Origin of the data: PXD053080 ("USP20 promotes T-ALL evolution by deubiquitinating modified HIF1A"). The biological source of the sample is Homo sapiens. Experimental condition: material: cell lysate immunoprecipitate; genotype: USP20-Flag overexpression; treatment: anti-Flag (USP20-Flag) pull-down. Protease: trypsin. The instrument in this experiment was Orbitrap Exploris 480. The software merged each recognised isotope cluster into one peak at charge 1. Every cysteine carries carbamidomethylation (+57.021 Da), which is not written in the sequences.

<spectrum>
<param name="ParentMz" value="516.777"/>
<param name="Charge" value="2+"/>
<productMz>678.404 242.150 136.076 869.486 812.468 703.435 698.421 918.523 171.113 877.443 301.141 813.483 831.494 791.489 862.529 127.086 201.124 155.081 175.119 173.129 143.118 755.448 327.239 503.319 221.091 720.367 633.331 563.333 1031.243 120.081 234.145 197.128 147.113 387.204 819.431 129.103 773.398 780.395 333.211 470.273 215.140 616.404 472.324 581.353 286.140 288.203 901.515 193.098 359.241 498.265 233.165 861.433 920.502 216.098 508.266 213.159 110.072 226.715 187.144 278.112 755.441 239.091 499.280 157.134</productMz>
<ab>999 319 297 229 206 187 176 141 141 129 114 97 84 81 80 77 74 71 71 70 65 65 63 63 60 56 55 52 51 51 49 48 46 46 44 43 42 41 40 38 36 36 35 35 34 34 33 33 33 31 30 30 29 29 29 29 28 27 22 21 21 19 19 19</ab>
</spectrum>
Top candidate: YGGGPEIAIR, high
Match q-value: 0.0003
Taxon: Homo sapiens
Ion assignments: 136.076 [imm Y]; 175.119 [y(1)]; 193.098 [a(2)]; 221.091 [b(2)]; 278.112 [b(3)]; 288.203 [y(2)]; 359.241 [y(3)]; 472.324 [y(4)]; 508.266 [parent-NH3++]; 698.421 [y(6)]; 755.441 [y(7)]; 812.468 [y(8)]; 869.486 [y(9)]